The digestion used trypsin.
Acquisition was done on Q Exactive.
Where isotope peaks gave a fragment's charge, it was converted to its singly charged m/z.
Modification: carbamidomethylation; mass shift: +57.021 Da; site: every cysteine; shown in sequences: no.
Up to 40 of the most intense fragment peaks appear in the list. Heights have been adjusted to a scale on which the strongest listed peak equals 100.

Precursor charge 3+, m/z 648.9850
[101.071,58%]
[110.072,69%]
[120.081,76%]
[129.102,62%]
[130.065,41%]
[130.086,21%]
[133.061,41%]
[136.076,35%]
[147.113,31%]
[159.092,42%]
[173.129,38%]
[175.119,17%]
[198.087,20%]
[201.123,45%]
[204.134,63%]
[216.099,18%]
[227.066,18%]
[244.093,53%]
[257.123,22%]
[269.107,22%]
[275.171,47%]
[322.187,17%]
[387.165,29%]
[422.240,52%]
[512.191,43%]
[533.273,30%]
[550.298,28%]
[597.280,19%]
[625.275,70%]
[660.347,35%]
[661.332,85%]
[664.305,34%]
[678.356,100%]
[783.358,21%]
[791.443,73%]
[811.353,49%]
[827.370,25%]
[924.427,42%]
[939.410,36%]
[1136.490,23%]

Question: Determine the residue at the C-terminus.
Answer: Lysine (K).

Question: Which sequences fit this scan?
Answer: DQMHLWQNTLQQFAGK 99%

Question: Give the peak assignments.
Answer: 101.071 imm. Q, 110.072 imm. H, 120.081 imm. F, 129.102 y1-H2O, 130.086 y1-NH3, 147.113 y1, 159.092 imm. W, 204.134 y2, 216.099 a2, 227.066 b2-NH3, 244.093 b2, 257.123 int(QQ), 269.107 int(MH), 275.171 y3, 422.240 y4, 512.191 b4, 533.273 y5-NH3, 550.298 y5, 597.280 a5, 625.275 b5, 661.332 y6-NH3, 678.356 y6, 783.358 a6, 791.443 y7, 811.353 b6, 827.370 b13-NH3++, 939.410 b7, 1136.490 b9-H2O

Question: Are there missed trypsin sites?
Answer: No site was missed.

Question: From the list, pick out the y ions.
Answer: y1, y2, y3, y4, y5, y6 and y7.

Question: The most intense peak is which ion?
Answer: The m/z 678.356 peak is y6, meaning the last 6 residues (QQFAGK), charge 1+.